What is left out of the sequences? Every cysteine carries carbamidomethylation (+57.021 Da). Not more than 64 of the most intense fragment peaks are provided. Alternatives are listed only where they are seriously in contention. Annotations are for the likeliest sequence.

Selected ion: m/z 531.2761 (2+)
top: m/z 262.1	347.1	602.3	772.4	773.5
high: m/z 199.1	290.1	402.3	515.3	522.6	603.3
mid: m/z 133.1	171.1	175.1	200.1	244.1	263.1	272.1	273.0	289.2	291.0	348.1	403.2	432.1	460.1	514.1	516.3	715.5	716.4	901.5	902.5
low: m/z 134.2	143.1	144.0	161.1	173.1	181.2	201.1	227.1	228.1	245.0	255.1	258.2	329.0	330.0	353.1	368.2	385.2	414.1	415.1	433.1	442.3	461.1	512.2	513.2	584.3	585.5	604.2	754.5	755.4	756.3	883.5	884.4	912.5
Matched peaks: 772.4 y7, 602.3 y5, 347.1 b3, 262.1 a2, 290.1 b2, 402.3 y3, 515.3 y4, 522.6 p-H2O(2+), 133.1 a1, 715.5 y6, 901.5 y8, 289.2 y2, 272.1 y2-NH3 or b2-H2O, 403.2 y3 M+1, 175.1 y1, 516.3 y4 M+1, 460.1 b4, 329.0 b3-H2O, 385.2 y3-NH3, 884.4 y8-NH3, 883.5 y8-H2O, 754.5 y7-H2O, 258.2 y4(2+), 584.3 y5-H2O
Best match: CEGLSILNR [confident, 99%]
Modified residues: only the fixed ones | Formula: C43H76N14O15S | Calculated mass: 1060.5335 Da | Mass error: +3.9 ppm | Matched intensity: 60% | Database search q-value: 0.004 | Neutral mass: 1060.538 Da | Termini: one end was not made by the enzyme

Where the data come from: The material is from Sus scrofa domesticus. The study asks which proteins in seminal plasma extracellular vesicles relate to sperm motility in boars. Eight Duroc boars were split into high and low sperm motility groups (four each), and vesicle proteomes were compared by label-free LC-MS/MS alongside whole-transcriptome sequencing. Sample details: strain: Duroc; material: seminal plasma extracellular vesicles; method: nano-LC C18, Orbitrap Fusion Lumos, positive mode, data-dependent acquisition. Digestion protease: trypsin. Precursors were fragmented using HCD. MS2 resolution: low (0.5 m/z tolerance).